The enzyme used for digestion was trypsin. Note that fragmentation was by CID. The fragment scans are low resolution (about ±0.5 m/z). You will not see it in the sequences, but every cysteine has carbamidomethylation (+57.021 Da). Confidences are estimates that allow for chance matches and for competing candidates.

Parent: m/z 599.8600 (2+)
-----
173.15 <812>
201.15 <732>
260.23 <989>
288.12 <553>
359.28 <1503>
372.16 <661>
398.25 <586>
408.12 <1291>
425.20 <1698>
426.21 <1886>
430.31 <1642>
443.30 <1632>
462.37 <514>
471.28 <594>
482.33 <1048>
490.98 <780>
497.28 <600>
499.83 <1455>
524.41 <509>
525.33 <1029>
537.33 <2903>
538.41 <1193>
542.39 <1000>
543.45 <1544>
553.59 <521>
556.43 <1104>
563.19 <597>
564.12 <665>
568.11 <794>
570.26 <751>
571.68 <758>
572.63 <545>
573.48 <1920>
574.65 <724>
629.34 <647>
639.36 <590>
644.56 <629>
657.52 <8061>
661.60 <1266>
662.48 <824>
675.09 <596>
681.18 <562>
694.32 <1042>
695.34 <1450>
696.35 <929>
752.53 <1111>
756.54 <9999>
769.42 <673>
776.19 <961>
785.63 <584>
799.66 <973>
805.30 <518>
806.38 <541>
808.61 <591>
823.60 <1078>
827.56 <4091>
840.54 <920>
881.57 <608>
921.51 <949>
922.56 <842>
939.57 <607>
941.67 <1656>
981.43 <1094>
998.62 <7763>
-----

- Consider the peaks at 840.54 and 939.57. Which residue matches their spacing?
  For a gap of 99.03, the match is valine (V), with residue mass 99.07.

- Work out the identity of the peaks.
    173.15 a2
  201.15 b2
  260.23 y2
  359.28 y3
  372.16 b4
  425.20 b5-H2O
  426.21 b5-NH3
  430.31 y4
  443.30 b5
  471.28 y9 2+
  499.83 y10 2+
  524.41 b6-H2O
  525.33 b6-NH3 or y5-H2O
  542.39 b6
  543.45 y5
  556.43 y11 2+
  639.36 b7-NH3
  657.52 y6
  752.53 b8-NH3
  756.54 y7
  769.42 b8
  827.56 y8
  840.54 b9
  921.51 b10-H2O
  939.57 b10
  941.67 y9
  998.62 y10

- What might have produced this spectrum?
  SLGNAVNLAVLK
Confidence in the match: secure

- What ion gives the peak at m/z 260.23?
  m/z 260.23, ion y2, the last 2 residues (LK), charge 1+.

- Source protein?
  Glutamate receptor 2 (Gria2, P23819, Mus musculus), residues 762 to 773 (other genes whose proteins hold it: 2).